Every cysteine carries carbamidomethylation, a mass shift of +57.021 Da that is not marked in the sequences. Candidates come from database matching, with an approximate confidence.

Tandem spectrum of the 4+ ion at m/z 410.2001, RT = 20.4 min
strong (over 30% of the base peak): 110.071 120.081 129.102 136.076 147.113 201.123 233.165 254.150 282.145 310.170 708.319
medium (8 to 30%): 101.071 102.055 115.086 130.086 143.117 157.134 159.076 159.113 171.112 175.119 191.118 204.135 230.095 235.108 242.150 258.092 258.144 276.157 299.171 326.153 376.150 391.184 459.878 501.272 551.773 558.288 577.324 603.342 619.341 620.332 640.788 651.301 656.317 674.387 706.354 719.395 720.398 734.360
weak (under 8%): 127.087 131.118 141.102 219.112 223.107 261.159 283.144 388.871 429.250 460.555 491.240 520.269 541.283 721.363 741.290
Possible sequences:
1) FLPCEEKDVRCGK, probability 0.99
Formula: C69H112N20O22S2; Calculated mass: 1636.7701 Da; Intensity explained: 38%; Cleavages seen: 7 of 12; Measured neutral mass: 1636.771 Da; Stretches of unproven order: F1-L2, C4-K7, R10-C11
Labelled peaks: {"imm(E)": 102.055, "imm(F)": 120.081, "y1-H2O": 129.102, "y1-NH3": 130.086, "y1": 147.113, "y2": 204.135, "a2": 233.165, "b2": 261.159, "y5^2": 310.170, "y11^3": 459.878, "y4": 520.269, "y9-H2O^2": 551.773, "y10^2": 640.788, "y6": 734.360}

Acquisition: The sample: run type: standard. For these spectra the fragmentation method was HCD. These are synthetic peptides, not a digest.